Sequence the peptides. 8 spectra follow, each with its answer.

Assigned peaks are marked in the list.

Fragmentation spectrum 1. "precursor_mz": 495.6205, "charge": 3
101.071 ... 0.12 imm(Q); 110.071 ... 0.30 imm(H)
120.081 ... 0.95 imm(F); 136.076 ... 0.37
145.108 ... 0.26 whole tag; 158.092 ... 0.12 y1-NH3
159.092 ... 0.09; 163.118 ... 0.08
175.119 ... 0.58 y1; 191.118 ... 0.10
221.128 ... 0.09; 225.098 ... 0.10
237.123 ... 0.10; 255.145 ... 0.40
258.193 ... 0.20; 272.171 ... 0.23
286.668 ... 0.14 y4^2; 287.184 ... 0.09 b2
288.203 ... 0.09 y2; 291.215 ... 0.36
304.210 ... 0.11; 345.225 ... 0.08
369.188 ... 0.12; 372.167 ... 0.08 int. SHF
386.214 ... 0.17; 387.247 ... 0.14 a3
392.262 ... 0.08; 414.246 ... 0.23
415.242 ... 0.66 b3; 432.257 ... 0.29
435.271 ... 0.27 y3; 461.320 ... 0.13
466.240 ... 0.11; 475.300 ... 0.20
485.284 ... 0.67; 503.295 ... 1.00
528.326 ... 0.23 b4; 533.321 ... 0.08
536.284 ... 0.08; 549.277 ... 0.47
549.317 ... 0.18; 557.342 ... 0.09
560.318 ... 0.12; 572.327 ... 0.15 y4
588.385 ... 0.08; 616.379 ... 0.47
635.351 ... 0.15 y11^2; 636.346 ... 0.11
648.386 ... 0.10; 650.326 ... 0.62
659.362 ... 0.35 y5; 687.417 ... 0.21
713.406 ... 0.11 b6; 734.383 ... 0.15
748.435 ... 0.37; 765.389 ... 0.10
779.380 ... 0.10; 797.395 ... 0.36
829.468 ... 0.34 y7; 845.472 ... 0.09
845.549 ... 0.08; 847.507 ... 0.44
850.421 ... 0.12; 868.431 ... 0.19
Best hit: [+144.1021]-AAQLQGLSHFLR
Assignment confidence: 0.99
Theoretical neutral mass: 1483.8381 Da
Precursor error: +1.0 ppm
Cleavages seen: 11 of 11
Precursor neutral mass: 1483.840 Da

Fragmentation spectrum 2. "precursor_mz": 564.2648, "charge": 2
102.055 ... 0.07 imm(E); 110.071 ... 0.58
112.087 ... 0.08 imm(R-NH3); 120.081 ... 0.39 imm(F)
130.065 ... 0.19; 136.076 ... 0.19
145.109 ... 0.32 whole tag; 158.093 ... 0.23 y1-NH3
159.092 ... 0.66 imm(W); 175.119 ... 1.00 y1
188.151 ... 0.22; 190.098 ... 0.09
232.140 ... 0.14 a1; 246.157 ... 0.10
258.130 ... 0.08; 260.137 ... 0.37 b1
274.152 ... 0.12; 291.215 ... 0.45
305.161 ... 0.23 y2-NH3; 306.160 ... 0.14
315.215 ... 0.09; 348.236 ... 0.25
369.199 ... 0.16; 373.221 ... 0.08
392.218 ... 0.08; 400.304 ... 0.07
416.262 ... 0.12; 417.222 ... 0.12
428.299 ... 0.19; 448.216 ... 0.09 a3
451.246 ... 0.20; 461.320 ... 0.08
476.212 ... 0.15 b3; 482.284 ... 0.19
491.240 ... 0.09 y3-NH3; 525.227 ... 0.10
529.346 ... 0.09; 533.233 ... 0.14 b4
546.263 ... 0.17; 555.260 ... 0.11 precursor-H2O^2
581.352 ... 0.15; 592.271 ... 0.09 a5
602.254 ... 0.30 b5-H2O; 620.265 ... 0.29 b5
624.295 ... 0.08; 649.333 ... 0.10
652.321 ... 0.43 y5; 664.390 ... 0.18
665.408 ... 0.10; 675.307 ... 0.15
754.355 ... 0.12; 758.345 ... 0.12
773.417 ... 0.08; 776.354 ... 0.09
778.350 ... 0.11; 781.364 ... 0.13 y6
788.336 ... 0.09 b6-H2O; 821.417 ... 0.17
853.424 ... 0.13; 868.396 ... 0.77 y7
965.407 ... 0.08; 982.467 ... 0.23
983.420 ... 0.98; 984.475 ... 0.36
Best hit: [+144.1021]-DSEGSWFR
Assignment confidence: 0.99
Theoretical neutral mass: 1126.5165 Da
Precursor error: -1.3 ppm
Cleavages seen: 6 of 7
Precursor neutral mass: 1126.515 Da

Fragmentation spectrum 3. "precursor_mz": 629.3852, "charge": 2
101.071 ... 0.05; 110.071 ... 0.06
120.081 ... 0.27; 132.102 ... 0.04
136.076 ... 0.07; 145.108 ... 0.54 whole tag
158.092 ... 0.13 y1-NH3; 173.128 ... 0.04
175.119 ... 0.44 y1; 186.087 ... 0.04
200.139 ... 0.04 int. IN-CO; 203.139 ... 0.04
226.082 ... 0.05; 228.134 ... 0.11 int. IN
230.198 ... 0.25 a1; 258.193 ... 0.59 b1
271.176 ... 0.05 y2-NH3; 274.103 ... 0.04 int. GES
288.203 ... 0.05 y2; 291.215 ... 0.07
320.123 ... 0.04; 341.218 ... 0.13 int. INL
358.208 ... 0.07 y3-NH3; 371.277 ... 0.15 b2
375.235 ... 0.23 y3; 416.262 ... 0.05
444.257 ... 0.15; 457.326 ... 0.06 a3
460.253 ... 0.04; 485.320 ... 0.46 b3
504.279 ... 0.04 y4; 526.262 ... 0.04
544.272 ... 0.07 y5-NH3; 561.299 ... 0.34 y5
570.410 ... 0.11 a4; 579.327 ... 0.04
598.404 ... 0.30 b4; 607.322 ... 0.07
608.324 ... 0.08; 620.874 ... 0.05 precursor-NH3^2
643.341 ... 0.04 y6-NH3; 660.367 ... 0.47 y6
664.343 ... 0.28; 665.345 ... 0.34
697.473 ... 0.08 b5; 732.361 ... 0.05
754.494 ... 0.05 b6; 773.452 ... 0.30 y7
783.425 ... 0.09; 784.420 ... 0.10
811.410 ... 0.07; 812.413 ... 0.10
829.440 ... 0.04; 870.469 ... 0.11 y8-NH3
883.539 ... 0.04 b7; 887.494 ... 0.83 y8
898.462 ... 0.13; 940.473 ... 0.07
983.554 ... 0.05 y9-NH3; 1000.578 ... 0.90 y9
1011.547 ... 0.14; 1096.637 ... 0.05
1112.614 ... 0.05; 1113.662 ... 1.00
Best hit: [+144.1021]-LINLVGESLR
Assignment confidence: 0.99
Theoretical neutral mass: 1256.7574 Da
Precursor error: -1.3 ppm
Cleavages seen: 9 of 9
Precursor neutral mass: 1256.756 Da

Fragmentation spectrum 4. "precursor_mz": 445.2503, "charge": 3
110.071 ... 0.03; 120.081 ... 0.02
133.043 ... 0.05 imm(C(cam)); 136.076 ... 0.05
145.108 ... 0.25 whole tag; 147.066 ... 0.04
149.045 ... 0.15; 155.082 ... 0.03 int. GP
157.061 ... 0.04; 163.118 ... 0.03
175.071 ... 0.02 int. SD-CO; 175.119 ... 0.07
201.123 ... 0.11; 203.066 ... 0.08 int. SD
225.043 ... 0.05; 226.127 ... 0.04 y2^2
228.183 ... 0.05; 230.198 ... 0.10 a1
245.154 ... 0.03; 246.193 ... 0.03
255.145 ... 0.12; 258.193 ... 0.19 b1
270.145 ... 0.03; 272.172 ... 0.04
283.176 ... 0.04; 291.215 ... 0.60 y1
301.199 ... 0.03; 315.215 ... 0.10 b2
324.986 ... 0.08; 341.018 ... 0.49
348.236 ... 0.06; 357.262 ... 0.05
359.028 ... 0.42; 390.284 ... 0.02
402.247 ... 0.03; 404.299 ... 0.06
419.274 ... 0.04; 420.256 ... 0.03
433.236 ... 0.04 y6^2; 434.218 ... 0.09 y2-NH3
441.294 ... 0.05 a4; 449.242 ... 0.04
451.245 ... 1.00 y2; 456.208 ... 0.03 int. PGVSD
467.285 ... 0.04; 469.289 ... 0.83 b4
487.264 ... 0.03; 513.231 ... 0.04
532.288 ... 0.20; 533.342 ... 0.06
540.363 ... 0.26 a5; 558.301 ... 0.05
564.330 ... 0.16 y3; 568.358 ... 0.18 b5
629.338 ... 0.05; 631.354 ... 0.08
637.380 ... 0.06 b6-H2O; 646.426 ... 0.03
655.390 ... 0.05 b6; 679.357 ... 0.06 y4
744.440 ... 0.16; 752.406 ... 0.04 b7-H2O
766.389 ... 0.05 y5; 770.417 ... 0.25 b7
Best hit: [+144.1021]-LGPGVSDIC[+57.0215]K[+144.1021]
Assignment confidence: 0.99
Theoretical neutral mass: 1332.7315 Da
Precursor error: -1.8 ppm
Cleavages seen: 8 of 9
Precursor neutral mass: 1332.729 Da

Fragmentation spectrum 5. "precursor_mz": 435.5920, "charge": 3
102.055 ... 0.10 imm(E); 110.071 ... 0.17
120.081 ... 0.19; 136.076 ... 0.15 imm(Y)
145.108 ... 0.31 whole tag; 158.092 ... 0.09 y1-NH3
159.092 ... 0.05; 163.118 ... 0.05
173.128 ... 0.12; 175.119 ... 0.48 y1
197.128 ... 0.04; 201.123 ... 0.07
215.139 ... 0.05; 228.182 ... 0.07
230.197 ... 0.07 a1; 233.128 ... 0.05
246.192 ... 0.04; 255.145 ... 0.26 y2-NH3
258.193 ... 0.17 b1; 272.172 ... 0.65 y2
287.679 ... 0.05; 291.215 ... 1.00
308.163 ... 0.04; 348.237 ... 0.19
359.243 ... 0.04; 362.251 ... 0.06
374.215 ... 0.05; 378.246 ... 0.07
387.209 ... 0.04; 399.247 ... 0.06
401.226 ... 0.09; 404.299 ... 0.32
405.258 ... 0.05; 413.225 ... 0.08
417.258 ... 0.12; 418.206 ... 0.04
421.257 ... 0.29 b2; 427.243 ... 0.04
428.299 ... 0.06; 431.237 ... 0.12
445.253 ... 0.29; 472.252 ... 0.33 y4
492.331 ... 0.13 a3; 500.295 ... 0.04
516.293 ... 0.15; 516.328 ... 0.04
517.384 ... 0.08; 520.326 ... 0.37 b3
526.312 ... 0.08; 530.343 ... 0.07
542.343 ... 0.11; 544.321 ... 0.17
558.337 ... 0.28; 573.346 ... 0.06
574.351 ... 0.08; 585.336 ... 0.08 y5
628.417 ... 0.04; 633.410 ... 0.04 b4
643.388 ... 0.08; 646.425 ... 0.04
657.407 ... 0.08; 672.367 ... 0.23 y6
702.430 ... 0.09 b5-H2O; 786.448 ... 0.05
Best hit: [+144.1021]-IYVISLAEPR
Assignment confidence: 0.99
Theoretical neutral mass: 1303.7622 Da
Precursor error: -6.1 ppm
Cleavages seen: 8 of 9
Precursor neutral mass: 1303.754 Da

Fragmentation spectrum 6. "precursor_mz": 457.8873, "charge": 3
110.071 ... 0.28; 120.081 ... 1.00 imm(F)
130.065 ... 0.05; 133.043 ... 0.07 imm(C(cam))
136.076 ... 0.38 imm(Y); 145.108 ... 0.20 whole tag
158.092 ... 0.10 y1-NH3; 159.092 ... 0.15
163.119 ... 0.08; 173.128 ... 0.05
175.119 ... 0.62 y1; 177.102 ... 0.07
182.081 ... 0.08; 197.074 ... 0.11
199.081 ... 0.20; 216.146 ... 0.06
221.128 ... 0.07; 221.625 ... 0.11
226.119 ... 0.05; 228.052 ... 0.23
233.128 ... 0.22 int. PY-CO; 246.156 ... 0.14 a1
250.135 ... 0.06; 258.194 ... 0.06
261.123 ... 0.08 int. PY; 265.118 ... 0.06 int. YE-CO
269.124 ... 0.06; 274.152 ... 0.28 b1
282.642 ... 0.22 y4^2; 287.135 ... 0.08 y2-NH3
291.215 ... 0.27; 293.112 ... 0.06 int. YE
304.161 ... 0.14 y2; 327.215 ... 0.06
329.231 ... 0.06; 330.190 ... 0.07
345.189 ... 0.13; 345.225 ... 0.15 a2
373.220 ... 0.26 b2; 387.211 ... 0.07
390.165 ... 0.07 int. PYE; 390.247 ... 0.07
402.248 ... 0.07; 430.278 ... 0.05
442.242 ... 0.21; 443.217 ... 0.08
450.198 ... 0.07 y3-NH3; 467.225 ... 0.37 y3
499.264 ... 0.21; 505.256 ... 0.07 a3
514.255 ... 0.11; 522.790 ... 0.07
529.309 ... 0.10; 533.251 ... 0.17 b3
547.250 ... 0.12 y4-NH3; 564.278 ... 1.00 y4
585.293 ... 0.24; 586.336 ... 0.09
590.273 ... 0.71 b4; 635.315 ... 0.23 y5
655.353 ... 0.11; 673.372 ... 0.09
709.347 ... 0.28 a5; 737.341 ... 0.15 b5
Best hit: [+144.1021]-EVC[+57.0215]GFAPYER
Assignment confidence: 0.99
Theoretical neutral mass: 1370.6411 Da
Precursor error: -0.7 ppm
Cleavages seen: 9 of 9
Precursor neutral mass: 1370.640 Da

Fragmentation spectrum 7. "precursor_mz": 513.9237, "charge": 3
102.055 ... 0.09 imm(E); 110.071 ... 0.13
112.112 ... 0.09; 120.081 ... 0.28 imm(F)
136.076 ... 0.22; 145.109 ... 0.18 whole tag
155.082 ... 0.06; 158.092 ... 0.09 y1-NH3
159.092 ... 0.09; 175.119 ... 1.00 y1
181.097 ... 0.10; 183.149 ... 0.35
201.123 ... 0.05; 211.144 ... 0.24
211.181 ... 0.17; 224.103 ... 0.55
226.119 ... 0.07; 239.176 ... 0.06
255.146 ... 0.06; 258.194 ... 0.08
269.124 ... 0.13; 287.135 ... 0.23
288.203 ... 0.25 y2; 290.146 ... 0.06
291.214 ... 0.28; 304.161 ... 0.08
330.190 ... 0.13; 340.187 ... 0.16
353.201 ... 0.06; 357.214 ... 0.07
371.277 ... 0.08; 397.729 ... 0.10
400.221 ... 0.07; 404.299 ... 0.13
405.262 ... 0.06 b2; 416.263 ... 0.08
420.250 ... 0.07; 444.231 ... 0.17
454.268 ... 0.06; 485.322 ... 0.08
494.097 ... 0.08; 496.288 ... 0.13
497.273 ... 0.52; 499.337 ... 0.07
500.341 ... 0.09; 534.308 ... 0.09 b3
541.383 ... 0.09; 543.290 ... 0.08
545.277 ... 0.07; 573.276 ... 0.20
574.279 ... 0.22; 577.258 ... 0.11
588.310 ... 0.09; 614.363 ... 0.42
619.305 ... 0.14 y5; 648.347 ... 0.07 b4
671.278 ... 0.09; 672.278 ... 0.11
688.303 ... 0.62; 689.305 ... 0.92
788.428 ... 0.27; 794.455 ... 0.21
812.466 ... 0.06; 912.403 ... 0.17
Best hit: [+144.1021]-FLENC[+57.0215]LDTDLR
Assignment confidence: 0.99
Theoretical neutral mass: 1538.7521 Da
Precursor error: -1.8 ppm
Cleavages seen: 6 of 10
Precursor neutral mass: 1538.749 Da

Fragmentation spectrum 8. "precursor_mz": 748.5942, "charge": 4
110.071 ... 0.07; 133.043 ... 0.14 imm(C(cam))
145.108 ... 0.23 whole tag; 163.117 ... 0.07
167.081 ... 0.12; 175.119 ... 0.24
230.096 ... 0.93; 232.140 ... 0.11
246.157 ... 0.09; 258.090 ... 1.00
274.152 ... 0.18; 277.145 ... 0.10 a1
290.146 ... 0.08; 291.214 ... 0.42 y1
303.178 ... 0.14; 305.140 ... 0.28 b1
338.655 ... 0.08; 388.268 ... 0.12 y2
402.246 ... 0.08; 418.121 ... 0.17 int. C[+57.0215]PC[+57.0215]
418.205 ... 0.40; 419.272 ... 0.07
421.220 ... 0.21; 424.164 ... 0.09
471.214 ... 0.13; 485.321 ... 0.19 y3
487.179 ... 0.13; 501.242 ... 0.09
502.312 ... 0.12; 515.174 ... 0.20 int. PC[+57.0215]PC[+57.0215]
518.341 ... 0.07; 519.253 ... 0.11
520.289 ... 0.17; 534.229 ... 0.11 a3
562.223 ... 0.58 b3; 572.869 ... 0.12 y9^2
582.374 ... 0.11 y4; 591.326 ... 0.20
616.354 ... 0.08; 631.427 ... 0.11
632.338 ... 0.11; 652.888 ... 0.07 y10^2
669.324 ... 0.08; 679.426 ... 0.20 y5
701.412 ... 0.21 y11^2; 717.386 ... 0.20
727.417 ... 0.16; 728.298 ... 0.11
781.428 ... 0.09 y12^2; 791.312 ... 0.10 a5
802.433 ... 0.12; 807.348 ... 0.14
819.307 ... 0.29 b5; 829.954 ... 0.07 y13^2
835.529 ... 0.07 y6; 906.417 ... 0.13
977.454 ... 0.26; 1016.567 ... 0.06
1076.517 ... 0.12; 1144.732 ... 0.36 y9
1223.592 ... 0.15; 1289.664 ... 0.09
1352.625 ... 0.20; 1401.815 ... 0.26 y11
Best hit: [+144.1021]-C[+57.0215]PC[+57.0215]PC[+57.0215]PC[+57.0215]PC[+57.0215]PC[+57.0215]PC[+57.0215]PVIRPPPPK[+144.1021]
Assignment confidence: 0.99
Theoretical neutral mass: 2990.3582 Da
Precursor error: -3.5 ppm
Cleavages seen: 14 of 21
Precursor neutral mass: 2990.348 Da

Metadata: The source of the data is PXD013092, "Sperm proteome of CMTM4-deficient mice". The sample was obtained from Mus musculus. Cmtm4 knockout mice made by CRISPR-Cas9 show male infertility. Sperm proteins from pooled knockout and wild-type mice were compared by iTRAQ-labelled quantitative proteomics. Pooled sperm proteins reduced with DTT, alkylated with iodoacetamide, trypsin digested overnight, iTRAQ labelled; analysed on a Q Exactive. Sample details: material: sperm; itraq mix: Cmtm4 knockout and wild type. Enzyme: trypsin. Instrument for these spectra: Q Exactive.